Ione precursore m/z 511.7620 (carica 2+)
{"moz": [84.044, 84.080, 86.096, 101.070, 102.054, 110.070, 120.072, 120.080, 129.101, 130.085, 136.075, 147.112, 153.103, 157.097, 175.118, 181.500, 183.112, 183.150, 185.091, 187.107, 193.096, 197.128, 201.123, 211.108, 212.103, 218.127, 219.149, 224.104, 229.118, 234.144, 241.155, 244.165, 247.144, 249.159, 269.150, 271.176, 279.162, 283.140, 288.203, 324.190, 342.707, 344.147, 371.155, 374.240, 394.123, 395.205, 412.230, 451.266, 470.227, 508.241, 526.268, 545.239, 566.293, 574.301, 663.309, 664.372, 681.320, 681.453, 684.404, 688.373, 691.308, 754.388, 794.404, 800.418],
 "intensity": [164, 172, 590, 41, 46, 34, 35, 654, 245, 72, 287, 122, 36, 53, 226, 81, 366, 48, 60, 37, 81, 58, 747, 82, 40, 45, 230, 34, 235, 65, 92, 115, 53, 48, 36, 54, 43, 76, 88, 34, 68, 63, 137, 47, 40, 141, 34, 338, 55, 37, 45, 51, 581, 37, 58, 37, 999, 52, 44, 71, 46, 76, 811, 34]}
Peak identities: 84.044 -> E-18 immonium; 86.096 -> L/I immonium; 102.054 -> a1; 136.075 -> Y immonium; 175.118 -> y1; 201.123 -> a2; 211.108 -> b2-18; 229.118 -> b2; 271.176 -> y2-17; 288.203 -> y2; 324.190 -> b3-18; 344.147 -> LDD internal; 394.123 -> DDY internal; 451.266 -> y3; 566.293 -> y4; 663.309 -> y5-18; 681.320 -> y5; 794.404 -> y6
Leading candidate: EVLDDYLR, 99%
Modifications: none
Chemical formula: C45H71N11O16
Calculated mass: 1021.5080 Da
Precursor mass error: +1.4 ppm
Share of listed intensity explained: 57%
Backbone bonds with an ion: 6 of 7
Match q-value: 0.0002
Order taken from the database: E1-V2

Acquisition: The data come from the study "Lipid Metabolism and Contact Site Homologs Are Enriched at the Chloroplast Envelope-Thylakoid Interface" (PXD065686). This one is from Lathyrus oleraceus. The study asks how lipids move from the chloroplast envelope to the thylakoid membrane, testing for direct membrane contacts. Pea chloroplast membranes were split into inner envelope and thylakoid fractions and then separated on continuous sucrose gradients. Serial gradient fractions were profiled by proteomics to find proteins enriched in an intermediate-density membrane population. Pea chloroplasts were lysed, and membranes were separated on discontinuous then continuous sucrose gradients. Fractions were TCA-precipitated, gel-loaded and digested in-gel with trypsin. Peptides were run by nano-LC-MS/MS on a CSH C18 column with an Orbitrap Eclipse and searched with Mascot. The sample: material: chloroplast membrane fraction; extract: sucrose gradient membrane fraction, in-gel tryptic digest. The peptides come from proteins digested with trypsin. Spectra from Orbitrap Eclipse.